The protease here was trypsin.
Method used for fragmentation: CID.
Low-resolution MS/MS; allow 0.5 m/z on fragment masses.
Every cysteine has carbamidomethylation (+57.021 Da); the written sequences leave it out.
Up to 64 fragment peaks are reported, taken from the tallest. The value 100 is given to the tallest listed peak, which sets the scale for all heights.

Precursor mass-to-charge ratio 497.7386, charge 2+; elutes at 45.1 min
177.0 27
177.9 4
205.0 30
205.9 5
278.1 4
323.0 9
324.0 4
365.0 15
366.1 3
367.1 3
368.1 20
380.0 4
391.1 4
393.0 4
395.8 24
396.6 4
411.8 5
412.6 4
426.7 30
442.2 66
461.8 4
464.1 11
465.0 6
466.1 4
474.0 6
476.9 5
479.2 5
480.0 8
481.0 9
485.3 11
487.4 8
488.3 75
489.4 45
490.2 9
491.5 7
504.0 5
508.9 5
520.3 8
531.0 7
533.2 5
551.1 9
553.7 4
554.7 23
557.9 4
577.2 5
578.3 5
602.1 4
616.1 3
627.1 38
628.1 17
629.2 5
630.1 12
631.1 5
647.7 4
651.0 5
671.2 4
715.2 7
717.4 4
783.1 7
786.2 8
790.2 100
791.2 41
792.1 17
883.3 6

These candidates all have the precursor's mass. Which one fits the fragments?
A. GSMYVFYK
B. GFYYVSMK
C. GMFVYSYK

B, i.e. GFYYVSMK.

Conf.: almost certain
What each peak is: 278.1 y2 | 365.0 y3 | 464.1 y4 | 627.1 y5 | 790.2 y6 | 395.8 y6^2 | 205.0 b2 | 368.1 b3 | 531.0 b4 | 630.1 b5 | 177.0 a2 | 488.3 precursor-H2O^2 | 366.1 y3 isotope | 628.1 y5 isotope | 631.1 b5 isotope | 791.2 y6 isotope